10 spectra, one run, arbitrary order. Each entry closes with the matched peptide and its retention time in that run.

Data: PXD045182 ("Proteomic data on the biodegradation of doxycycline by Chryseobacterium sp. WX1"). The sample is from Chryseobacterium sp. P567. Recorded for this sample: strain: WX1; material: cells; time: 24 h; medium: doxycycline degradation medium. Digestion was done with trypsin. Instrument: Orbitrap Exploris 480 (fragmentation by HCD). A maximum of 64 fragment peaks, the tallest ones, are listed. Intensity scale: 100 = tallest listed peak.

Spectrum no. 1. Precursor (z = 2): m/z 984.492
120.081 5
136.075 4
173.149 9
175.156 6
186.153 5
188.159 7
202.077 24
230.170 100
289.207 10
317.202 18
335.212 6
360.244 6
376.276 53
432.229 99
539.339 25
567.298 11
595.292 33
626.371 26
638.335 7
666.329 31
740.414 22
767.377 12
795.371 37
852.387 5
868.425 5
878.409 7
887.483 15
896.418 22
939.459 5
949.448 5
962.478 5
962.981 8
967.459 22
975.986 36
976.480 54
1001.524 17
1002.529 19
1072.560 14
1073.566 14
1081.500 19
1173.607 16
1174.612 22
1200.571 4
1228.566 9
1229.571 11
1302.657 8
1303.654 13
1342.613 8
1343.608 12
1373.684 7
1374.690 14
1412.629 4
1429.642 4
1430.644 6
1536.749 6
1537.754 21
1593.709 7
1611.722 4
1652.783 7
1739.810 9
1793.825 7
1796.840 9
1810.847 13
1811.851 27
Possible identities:
  (tmt)-SDYAETANFNSYK(tmt) (99%)
Annotation: 230.170: whole tag; 432.229: b2; 976.480: parent-NH3 2+ M+1; 376.276: y1; 795.371: b5; 975.986: parent-NH3 2+; 595.292: b3; 666.329: b4; 626.371: y3; 539.339: y2; 896.418: b6; 1174.612: y8 M+1; 967.459: b7; 740.414: y4; 1081.500: b8; 1002.529: y6 M+1; 317.202: b1; 1001.524: y6; 1173.607: y8; 887.483: y5; 1073.566: y7 M+1; 1072.560: y7; 767.377: a5; 1343.608: b10 M+1; 567.298: a3; 1229.571: b9 M+1; 289.207: a1; 1228.566: b9; 1342.613: b10; 1302.657: y9; 638.335: a4; 1373.684: y10; 878.409: b6-H2O; 1536.749: y11; 120.081: immonium F; 868.425: a6; 949.448: b7-H2O; 939.459: a7; 1200.571: a9; 136.075: immonium Y; 1429.642: b11
Eluted at 28.1 min

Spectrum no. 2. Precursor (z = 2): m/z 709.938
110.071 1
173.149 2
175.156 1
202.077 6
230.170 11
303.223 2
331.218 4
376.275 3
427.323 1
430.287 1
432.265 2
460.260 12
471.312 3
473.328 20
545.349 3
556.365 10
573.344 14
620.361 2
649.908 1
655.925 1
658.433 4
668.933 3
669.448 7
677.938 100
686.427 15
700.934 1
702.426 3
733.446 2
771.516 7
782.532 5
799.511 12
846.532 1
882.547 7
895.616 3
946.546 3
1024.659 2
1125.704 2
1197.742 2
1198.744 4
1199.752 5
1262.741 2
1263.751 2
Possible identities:
  (tmt)-TEIIIM(ox)PK(tmt) (99%)
Annotation: 677.938: parent-CH4SO 2+; 473.328: y2; 686.427: b4; 573.344: b3; 460.260: b2; 799.511: b5; 230.170: whole tag; 556.365: y3-CH4SO; 771.516: a5; 669.448: y4-CH4SO; 882.547: b6-CH4SO; 782.532: y5-CH4SO; 658.433: a4; 331.218: b1; 376.275: y1; 545.349: a3; 946.546: b6; 895.616: y6-CH4SO; 620.361: y3; 1024.659: y7-CH4SO; 733.446: y4; 432.265: a2; 303.223: a1; 846.532: y5; 700.934: parent-H2O 2+
Eluted at 31.6 min

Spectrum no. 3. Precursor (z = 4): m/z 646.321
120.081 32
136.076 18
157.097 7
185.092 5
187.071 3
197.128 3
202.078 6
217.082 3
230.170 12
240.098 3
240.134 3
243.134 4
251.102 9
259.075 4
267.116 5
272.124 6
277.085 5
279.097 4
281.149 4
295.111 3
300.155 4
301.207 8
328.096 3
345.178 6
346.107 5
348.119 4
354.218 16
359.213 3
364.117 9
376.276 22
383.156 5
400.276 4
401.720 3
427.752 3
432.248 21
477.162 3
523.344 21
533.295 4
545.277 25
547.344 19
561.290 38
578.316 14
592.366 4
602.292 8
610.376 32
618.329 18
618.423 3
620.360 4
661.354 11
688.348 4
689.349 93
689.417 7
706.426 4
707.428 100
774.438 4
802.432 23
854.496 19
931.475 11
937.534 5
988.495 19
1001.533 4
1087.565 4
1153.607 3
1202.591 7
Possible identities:
  (tmt)-AMEQIEGVDYSEM(ox)FPSFK(tmt) (99%)
Annotation: 707.428: y4; 689.349: b4; 561.290: b3; 120.081: immonium F; 610.376: y3; 802.432: b5; 376.276: y1; 523.344: y2; 432.248: b2; 988.495: b7; 854.496: y5; 136.076: immonium Y; 354.218: y4 2+; 230.170: whole tag; 931.475: b6; 661.354: a4; 364.117: internal SEM(ox); 251.102: internal YS; 301.207: b1; 689.417: y4-H2O; 157.097: internal GV; 1202.591: b9; 272.124: internal GVD; 267.116: internal M(ox)F-CO; 277.085: internal EM(ox); 937.534: y6-CH4SO; 185.092: internal PS; 346.107: internal SEM(ox)-H2O; 259.075: internal EM(ox)-H2O; 533.295: a3; 774.438: a5; 1087.565: b8; 592.366: y3-H2O; 300.155: internal IEG; 279.097: internal DY; 243.134: internal IE; 1001.533: y6; 1153.607: y8-CH4SO; 217.082: internal SE; 187.071: internal EG; 427.752: y5 2+; 295.111: internal M(ox)F
Eluted at 39.1 min

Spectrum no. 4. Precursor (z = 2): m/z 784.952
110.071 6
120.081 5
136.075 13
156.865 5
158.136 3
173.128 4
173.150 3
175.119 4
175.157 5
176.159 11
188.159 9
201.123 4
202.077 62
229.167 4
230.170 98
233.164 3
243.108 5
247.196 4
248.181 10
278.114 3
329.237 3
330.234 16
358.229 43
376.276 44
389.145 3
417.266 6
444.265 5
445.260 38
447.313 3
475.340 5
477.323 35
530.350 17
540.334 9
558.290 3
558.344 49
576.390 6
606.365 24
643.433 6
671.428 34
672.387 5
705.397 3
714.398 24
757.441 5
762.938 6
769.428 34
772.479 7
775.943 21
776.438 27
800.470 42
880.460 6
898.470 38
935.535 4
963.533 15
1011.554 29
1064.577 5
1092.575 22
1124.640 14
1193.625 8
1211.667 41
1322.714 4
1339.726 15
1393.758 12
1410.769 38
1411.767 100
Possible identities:
  (tmt)-QSLIEYETK(tmt) (85%)
  (tmt)-QSIIEYETK(tmt) (15%)
The I/L forms fit the peaks equally well.
Annotation for the first candidate: 230.170: whole tag; 558.344: b3; 376.276: y1; 358.229: b1; 800.470: b5; 1211.667: y8; 898.470: y5; 445.260: b2; 477.323: y2; 671.428: b4; 769.428: y4; 1011.554: y6; 776.438: parent-NH3 2+; 606.365: y3; 1092.575: b7; 775.943: parent-H2O 2+; 530.350: a3; 330.234: a1; 963.533: b6; 1124.640: y7; 136.075: immonium Y; 540.334: b3-H2O; 1193.625: b8; 772.479: a5; 880.460: y5-H2O; 643.433: a4; 417.266: a2; 1064.577: a7; 201.123: internal SL; 935.535: a6; 173.128: internal SL-CO
Eluted at 29.8 min

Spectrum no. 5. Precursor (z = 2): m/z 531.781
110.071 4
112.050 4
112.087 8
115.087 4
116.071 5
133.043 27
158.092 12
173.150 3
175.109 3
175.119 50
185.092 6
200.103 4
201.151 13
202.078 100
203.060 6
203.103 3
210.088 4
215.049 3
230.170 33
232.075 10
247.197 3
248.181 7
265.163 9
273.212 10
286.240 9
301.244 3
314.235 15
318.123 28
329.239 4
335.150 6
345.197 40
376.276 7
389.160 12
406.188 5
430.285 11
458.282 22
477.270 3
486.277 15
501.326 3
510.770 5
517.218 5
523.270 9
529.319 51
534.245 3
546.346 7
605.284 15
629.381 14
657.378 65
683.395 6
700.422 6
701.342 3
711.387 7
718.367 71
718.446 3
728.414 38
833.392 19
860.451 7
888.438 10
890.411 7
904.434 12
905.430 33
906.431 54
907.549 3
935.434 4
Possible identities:
  (tmt)-DLAQAC(cam)R (99%)
Annotation: 718.367: y6; 657.378: b4; 529.319: b3; 175.119: y1; 345.197: b1; 728.414: b5; 230.170: whole tag; 318.123: y2-NH3; 133.043: immonium C(cam); 458.282: b2; 605.284: y5; 629.381: a4; 389.160: y3-NH3; 158.092: y1-NH3; 430.285: a2; 888.438: b6; 232.075: internal AC(cam); 523.270: parent-NH3 2+; 112.087: immonium R-NH3; 711.387: b5-NH3; 860.451: a6; 335.150: y2; 700.422: a5; 517.218: y4-NH3; 406.188: y3; 200.103: internal AQ; 501.326: a3; 534.245: y4; 701.342: y6-NH3
Eluted at 13.9 min

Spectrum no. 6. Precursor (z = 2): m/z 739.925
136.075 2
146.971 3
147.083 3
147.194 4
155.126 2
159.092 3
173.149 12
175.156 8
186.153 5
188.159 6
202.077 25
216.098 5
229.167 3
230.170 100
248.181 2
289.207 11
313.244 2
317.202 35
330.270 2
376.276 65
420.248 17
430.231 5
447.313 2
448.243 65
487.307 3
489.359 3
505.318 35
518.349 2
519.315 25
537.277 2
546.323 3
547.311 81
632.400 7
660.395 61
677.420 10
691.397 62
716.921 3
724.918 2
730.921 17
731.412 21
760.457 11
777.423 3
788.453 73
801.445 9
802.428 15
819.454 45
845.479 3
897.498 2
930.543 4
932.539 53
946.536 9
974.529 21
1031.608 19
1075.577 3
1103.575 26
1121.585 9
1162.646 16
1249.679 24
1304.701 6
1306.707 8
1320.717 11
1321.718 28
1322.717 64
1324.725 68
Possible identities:
  (tmt)-SMVLQWEK(tmt) (99%)
Annotation: 230.170: whole tag; 547.311: b3; 788.453: b5; 376.276: y1; 448.243: b2; 691.397: y3; 660.395: b4; 932.539: y5; 819.454: y4; 317.202: b1; 505.318: y2; 1103.575: b7; 519.315: a3; 731.412: parent-NH3 2+; 974.529: b6; 1031.608: y6; 420.248: a2; 730.921: parent-H2O 2+; 1162.646: y7; 802.428: y4-NH3; 760.457: a5; 289.207: a1; 946.536: a6; 801.445: y4-H2O; 632.400: a4; 430.231: b2-H2O; 1075.577: a7; 487.307: y2-H2O; 159.092: immonium W
Eluted at 35.4 min

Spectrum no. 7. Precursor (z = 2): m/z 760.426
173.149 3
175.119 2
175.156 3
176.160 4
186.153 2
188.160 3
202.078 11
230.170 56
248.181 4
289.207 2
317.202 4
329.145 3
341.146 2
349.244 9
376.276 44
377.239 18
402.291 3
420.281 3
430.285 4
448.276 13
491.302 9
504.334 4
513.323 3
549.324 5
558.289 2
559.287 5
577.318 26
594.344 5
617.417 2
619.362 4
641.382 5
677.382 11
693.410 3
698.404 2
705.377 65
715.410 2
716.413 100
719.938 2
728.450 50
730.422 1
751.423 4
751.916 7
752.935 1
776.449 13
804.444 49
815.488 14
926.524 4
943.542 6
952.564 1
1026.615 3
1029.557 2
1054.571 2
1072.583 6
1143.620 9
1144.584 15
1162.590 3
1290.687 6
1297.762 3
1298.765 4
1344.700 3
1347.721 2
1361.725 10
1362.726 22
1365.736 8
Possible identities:
  (tmt)-FAEQVPQDK(tmt) (99%)
Annotation: 716.413: y4; 705.377: b4; 230.170: whole tag; 804.444: b5; 376.276: y1; 577.318: b3; 377.239: b1; 1144.584: b8; 815.488: y5; 448.276: b2; 776.449: a5; 677.382: a4; 1143.620: y8; 491.302: y2; 349.244: a1; 751.916: parent-NH3 2+; 1072.583: y7; 943.542: y6; 549.324: a3; 751.423: parent-H2O 2+; 619.362: y3; 420.281: a2; 329.145: internal AEQ; 1029.557: b7; 698.404: y4-H2O; 341.146: internal PQD; 1054.571: y7-H2O
Eluted at 25.4 min

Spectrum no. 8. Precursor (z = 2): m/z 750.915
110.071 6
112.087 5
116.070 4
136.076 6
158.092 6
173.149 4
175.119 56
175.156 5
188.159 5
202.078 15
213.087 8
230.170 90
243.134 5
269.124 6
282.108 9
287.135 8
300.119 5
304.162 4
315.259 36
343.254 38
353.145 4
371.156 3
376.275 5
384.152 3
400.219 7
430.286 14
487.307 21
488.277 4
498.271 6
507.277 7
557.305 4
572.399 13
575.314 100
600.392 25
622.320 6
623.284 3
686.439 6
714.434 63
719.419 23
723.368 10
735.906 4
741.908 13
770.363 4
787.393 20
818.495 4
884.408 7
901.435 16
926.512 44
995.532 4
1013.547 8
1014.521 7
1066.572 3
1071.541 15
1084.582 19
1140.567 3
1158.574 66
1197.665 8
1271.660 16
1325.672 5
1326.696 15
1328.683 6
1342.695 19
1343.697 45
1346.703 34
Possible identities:
  (tmt)-ISGINPDSALER (85%)
  (tmt)-ISGLNPDSALER (15%)
The I/L forms fit the peaks equally well.
Annotation for the first candidate: 575.314: y5; 230.170: whole tag; 1158.574: y11; 714.434: b5; 175.119: y1; 926.512: b7; 343.254: b1; 315.259: a1; 600.392: b4; 487.307: b3; 787.393: y7; 1084.582: b9; 901.435: y8; 1071.541: y10; 430.286: b2; 572.399: a4; 741.908: parent-H2O 2+; 282.108: internal PDS-H2O; 287.135: y2-NH3; 1013.547: b8; 213.087: internal PD; 1197.665: b10; 884.408: y8-NH3; 400.219: y3-NH3; 1014.521: y9; 158.092: y1-NH3; 686.439: a5; 300.119: internal PDS; 243.134: internal LE; 112.087: immonium R-NH3; 304.162: y2; 995.532: b8-H2O; 770.363: y7-NH3; 488.277: y4; 557.305: y5-H2O; 1066.572: b9-H2O; 1140.567: y11-H2O; 371.156: internal PDSA
Eluted at 29.8 min

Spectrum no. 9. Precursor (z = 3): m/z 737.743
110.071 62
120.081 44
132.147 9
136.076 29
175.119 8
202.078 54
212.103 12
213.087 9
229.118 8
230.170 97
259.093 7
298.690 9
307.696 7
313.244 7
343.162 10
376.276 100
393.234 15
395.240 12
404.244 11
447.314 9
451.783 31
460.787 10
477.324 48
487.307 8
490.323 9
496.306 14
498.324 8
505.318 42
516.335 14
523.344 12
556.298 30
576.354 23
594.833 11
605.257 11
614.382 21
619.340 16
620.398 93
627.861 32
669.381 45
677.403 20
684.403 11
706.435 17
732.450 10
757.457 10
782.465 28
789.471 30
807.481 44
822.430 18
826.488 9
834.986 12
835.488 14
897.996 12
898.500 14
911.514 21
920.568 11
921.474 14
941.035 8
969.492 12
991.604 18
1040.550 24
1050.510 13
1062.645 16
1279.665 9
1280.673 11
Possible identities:
  (tmt)-LSYLTIAAVEDETAEK(tmt) (99%)
Annotation: 376.276: y1; 230.170: whole tag; 807.481: b5; 505.318: y2; 789.471: b5-H2O; 136.076: immonium Y; 576.354: y3; 677.403: y4; 991.604: b7; 706.435: b4; 1062.645: b8; 921.474: y6; 1050.510: y7; 920.568: b6; 487.307: y2-H2O
Eluted at 42.1 min

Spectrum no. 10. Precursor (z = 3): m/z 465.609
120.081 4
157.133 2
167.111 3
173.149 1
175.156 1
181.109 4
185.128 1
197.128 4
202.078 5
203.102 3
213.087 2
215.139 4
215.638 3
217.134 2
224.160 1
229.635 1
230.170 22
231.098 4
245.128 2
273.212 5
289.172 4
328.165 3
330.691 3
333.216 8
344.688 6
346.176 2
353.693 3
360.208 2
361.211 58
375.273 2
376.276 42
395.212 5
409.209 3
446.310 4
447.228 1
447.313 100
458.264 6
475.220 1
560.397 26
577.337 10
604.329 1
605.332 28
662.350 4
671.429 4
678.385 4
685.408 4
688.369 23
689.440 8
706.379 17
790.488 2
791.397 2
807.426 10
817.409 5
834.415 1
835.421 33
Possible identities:
  (tmt)-MPFTEIAK(tmt) (99%)
Annotation: 447.313: y2; 361.211: b1; 376.276: y1; 835.421: b5; 605.332: b3; 560.397: y3; 688.369: b4-H2O; 230.170: whole tag; 706.379: b4; 807.426: a5; 577.337: a3; 333.216: a1; 689.440: y4; 458.264: b2; 817.409: b5-H2O; 678.385: a4; 231.098: internal TE; 120.081: immonium F; 671.429: y4-H2O; 328.165: internal PFT-H2O; 203.102: internal TE-CO; 213.087: internal TE-H2O; 245.128: internal PF; 217.134: internal PF-CO; 157.133: internal IA-CO; 346.176: internal PFT; 790.488: y5; 224.160: y2 2+; 475.220: internal PFTE; 185.128: internal IA
Eluted at 35.8 min